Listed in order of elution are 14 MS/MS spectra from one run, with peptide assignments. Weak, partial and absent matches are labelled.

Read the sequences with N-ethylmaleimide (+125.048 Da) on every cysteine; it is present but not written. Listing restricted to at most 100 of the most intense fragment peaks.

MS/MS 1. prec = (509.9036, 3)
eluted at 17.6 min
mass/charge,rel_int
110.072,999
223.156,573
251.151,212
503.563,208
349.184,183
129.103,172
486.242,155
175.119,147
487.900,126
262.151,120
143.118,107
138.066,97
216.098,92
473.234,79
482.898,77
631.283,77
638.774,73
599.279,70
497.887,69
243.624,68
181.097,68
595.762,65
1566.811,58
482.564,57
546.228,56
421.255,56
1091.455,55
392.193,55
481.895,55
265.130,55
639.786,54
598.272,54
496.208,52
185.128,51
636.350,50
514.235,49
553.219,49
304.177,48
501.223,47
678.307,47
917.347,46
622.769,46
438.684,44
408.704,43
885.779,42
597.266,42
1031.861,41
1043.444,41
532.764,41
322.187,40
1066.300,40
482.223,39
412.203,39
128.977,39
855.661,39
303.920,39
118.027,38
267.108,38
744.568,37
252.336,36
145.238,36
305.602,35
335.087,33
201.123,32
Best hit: no confident match

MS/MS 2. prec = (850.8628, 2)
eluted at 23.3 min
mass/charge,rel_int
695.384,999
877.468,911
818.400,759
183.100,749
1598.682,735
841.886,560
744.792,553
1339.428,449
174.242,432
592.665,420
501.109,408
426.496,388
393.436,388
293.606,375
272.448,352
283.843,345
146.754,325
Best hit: unassigned

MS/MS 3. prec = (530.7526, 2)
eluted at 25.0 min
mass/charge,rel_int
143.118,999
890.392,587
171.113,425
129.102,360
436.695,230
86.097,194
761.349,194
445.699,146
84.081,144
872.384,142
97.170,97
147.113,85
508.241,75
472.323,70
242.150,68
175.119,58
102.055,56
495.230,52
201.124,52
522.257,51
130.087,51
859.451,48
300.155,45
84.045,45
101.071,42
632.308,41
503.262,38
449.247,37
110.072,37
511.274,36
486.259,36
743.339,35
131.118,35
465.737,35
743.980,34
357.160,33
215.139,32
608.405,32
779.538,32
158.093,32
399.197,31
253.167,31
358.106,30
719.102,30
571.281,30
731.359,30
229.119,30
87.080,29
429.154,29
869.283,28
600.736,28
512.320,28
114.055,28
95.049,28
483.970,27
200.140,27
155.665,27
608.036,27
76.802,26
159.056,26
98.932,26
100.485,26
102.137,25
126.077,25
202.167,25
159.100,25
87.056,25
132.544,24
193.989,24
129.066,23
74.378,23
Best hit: AVEEECKK
Confidence: 90%
Peak annotations:
m/z 143.118: a2+
m/z 890.392: y6+
m/z 171.113: b2+
m/z 129.102: y1-H2O+
m/z 436.695: y6-H2O++
m/z 761.349: y5+
m/z 445.699: y6++
m/z 84.081: immonium K-NH3
m/z 872.384: y6-H2O+
m/z 147.113: y1+
m/z 102.055: immonium E
m/z 495.230: y7++
m/z 201.124: int. VE-CO
m/z 130.087: y1-NH3+
m/z 300.155: b3+
m/z 84.045: immonium E-H2O
m/z 632.308: y4+
m/z 503.262: y3+
m/z 743.339: y5-H2O+
m/z 357.160: int. CK
m/z 358.106: int. EC
m/z 229.119: int. VE

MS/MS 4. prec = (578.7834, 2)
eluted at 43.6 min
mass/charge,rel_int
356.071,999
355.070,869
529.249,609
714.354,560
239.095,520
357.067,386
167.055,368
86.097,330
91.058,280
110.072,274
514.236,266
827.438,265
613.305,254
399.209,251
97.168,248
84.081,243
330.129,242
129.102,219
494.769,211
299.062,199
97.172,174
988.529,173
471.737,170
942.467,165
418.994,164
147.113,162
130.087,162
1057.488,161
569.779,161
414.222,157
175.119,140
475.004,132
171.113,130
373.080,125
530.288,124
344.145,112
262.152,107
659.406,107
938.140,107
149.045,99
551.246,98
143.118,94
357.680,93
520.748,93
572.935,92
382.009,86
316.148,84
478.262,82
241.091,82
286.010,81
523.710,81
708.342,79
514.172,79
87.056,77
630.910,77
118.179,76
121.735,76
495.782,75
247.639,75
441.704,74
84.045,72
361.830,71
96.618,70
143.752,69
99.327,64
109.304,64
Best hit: unidentified

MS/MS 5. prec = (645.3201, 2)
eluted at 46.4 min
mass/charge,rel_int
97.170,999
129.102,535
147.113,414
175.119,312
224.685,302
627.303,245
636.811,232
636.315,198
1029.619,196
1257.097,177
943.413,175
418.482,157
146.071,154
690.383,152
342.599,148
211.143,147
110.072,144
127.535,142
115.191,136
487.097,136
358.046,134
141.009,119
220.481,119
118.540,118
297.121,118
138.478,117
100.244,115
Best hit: none found

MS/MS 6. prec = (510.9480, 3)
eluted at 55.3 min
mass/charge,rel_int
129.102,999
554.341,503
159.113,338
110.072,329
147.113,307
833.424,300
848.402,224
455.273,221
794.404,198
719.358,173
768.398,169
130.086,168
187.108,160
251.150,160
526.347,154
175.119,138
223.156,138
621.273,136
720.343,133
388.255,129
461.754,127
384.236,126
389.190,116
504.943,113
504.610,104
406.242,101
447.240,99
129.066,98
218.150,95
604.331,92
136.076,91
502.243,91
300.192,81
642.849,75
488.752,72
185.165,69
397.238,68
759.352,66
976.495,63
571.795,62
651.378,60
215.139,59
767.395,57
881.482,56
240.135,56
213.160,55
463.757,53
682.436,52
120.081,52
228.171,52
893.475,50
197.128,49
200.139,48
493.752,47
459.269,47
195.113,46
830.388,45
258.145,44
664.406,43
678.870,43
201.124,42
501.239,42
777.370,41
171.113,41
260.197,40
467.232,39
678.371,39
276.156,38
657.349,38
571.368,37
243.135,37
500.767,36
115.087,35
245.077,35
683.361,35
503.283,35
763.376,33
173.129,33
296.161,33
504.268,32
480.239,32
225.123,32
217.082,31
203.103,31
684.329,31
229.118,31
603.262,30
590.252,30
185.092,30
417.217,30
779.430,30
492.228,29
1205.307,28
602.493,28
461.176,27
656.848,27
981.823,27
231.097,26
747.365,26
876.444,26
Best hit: none found

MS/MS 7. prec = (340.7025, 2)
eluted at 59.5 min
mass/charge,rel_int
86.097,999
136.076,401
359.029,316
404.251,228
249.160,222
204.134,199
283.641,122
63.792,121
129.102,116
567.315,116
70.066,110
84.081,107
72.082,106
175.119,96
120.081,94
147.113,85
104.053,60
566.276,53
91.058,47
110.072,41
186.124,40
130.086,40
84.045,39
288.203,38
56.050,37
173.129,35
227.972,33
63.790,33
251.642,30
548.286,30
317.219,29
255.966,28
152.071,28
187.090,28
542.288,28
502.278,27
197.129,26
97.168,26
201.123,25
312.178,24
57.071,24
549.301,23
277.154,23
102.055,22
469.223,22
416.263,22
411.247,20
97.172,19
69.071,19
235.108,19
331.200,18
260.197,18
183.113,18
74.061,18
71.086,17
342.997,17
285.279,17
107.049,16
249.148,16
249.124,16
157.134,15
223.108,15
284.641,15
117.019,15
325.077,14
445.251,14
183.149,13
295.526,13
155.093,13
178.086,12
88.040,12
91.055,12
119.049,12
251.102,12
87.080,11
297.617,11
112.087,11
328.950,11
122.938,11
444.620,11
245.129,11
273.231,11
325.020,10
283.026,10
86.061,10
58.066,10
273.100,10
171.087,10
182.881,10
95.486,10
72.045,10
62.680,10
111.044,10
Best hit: no confident match

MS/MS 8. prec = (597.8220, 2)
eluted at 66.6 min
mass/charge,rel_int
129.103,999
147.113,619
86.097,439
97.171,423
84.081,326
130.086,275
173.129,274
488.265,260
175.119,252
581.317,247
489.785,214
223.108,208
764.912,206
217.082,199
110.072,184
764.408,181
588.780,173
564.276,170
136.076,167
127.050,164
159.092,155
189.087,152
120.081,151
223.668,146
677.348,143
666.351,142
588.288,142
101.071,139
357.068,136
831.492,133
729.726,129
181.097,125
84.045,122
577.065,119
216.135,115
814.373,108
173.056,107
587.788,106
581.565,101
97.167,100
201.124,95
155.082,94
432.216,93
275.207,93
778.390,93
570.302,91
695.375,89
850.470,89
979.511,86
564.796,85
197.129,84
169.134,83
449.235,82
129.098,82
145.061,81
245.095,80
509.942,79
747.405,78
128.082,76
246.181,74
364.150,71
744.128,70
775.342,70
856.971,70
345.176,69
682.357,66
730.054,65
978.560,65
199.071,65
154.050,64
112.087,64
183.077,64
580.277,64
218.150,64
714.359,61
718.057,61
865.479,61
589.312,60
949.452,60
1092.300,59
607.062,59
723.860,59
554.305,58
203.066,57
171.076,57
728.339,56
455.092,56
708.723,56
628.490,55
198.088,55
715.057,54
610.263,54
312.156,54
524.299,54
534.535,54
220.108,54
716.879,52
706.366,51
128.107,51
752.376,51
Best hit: SEFTDKQLVK
Confidence: 75%
Competing matches: other - 25%
Peak annotations:
m/z 129.103: y1-H2O+
m/z 147.113: y1+
m/z 86.097: immonium L/I
m/z 84.081: immonium K-NH3
m/z 130.086: y1-NH3+
m/z 489.785: y8++
m/z 217.082: b2+
m/z 189.087: a2+
m/z 120.081: immonium F
m/z 101.071: immonium Q
m/z 831.492: y7+
m/z 84.045: immonium E-H2O
m/z 246.181: y2+
m/z 364.150: b3+
m/z 345.176: int. TDK
m/z 978.560: y8+
m/z 199.071: b2-H2O+
m/z 589.312: parent-NH3++
m/z 554.305: y9++

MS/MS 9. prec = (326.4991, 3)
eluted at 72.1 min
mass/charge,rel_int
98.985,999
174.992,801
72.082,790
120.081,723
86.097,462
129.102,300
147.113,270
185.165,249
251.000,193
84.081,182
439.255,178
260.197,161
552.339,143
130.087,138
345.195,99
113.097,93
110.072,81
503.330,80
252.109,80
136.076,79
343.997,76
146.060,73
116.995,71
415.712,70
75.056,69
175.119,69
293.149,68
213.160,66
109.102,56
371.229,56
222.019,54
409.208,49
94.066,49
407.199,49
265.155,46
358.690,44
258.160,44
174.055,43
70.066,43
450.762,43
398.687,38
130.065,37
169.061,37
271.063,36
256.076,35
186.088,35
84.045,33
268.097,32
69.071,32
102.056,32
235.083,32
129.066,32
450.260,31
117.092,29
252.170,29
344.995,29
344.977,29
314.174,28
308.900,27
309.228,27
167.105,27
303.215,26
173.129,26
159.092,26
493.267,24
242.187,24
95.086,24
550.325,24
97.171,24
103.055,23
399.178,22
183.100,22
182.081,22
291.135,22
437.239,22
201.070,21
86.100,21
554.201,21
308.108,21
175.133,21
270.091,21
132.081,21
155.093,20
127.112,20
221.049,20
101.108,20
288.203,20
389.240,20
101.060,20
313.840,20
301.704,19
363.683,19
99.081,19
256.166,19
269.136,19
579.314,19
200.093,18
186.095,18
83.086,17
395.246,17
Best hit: no peptide assigned

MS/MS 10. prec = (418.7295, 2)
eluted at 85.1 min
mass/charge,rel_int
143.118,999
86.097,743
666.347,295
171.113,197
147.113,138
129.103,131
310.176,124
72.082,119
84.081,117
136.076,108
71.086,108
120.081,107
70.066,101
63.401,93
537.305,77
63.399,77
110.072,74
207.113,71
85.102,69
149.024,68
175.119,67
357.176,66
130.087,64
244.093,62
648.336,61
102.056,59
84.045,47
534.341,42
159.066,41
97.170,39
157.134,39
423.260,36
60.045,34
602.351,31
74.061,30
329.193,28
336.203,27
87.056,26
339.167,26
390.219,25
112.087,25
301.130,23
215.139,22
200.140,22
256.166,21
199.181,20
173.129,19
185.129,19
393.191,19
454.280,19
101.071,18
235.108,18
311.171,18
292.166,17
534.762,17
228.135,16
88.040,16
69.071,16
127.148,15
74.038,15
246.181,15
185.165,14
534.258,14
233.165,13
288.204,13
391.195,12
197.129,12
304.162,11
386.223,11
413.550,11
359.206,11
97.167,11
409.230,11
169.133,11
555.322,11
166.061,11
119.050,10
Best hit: GLENLYK
Confidence: 98%
Peak annotations:
m/z 143.118: a2+
m/z 86.097: immonium L/I
m/z 666.347: y5+
m/z 171.113: b2+
m/z 147.113: y1+
m/z 129.103: y1-H2O+
m/z 310.176: y2+
m/z 84.081: immonium K-NH3
m/z 136.076: immonium Y
m/z 537.305: y4+
m/z 357.176: int. LEN
m/z 130.087: y1-NH3+
m/z 244.093: int. EN
m/z 648.336: y5-H2O+
m/z 102.056: immonium E
m/z 84.045: immonium E-H2O
m/z 423.260: y3+
m/z 87.056: immonium N
m/z 339.167: int. LEN-H2O
m/z 390.219: y6++
m/z 200.140: int. NL-CO
m/z 292.166: y2-H2O+
m/z 228.135: int. NL
m/z 391.195: int. NLY

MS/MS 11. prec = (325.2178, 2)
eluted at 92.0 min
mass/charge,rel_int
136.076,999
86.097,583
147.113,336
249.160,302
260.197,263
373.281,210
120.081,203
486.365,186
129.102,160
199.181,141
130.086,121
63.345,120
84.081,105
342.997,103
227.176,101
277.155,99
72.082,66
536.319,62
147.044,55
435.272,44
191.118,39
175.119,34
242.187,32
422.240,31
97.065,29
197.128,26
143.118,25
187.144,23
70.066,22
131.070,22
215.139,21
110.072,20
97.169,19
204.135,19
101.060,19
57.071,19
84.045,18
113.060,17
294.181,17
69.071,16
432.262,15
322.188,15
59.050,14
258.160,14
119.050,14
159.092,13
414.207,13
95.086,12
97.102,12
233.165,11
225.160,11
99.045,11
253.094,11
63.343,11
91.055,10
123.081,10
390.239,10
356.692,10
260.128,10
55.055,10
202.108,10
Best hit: no reliable match

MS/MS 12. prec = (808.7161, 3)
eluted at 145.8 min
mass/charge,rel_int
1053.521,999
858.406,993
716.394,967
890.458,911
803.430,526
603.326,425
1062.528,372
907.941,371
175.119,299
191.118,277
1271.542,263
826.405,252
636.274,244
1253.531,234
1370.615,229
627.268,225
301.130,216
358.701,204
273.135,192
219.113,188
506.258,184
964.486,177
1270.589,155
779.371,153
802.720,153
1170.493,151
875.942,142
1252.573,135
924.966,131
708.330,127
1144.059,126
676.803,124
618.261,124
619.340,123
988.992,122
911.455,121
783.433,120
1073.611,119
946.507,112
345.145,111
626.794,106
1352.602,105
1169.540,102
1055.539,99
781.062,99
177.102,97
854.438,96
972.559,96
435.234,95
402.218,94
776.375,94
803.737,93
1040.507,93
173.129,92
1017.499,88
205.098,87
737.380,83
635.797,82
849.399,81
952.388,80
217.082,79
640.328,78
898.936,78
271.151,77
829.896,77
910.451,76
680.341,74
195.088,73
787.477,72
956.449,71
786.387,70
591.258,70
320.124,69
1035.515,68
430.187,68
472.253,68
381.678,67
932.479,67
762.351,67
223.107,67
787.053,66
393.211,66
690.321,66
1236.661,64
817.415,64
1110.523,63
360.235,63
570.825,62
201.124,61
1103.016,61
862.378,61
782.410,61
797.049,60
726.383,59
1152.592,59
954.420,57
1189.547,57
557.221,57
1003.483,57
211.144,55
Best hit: no confident match

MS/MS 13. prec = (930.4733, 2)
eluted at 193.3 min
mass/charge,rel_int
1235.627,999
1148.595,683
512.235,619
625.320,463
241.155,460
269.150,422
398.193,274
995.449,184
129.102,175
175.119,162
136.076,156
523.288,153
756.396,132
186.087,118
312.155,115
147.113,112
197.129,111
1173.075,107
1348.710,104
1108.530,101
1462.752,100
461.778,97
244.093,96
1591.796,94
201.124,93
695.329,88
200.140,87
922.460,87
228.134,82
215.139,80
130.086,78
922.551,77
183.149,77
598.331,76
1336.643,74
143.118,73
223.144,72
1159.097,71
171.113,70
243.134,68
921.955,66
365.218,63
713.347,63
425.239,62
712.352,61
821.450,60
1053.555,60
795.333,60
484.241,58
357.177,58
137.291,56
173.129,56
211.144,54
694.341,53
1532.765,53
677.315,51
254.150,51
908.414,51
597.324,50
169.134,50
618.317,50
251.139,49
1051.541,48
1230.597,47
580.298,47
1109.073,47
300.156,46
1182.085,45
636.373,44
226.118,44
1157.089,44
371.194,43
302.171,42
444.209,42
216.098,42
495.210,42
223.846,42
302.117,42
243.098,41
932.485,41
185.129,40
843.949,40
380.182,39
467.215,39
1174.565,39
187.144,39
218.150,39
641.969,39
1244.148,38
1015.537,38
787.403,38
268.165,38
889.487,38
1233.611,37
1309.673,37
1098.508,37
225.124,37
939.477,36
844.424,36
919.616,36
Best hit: none found

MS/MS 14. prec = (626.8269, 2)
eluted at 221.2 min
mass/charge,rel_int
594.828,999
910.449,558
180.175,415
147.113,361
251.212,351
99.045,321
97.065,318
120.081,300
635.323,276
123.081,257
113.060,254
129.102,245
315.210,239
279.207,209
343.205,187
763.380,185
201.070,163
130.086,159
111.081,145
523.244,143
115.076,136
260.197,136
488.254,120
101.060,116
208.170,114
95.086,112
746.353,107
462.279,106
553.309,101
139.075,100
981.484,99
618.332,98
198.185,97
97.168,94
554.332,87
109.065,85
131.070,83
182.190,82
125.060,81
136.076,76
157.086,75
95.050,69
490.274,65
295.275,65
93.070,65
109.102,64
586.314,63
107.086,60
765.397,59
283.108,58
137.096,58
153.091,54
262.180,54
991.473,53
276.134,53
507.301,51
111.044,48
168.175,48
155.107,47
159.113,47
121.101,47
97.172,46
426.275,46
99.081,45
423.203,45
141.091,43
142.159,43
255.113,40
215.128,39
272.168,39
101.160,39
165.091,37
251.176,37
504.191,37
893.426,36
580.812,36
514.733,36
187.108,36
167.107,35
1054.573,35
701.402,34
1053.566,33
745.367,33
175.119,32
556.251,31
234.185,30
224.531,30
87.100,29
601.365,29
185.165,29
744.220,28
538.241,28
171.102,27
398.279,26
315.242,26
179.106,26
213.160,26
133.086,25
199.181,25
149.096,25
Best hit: ALSAM(ox)KCFLK
Confidence: 30%
Competing matches: other - 70%
Peak annotations:
m/z 594.828: parent-CH4SO++
m/z 910.449: y6+
m/z 147.113: y1+
m/z 120.081: immonium F
m/z 635.323: y4+
m/z 129.102: y1-H2O+
m/z 130.086: y1-NH3+
m/z 260.197: y2+
m/z 981.484: y7+
m/z 618.332: b6+
m/z 554.332: b6-CH4SO+
m/z 893.426: y6-NH3+

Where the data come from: Source organism: Drosophila melanogaster. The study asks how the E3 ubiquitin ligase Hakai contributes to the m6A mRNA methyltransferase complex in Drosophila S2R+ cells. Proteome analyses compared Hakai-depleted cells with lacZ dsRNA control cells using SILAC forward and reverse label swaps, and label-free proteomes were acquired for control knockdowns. Digestion protease: trypsin. Acquired on Q Exactive Plus with HCD.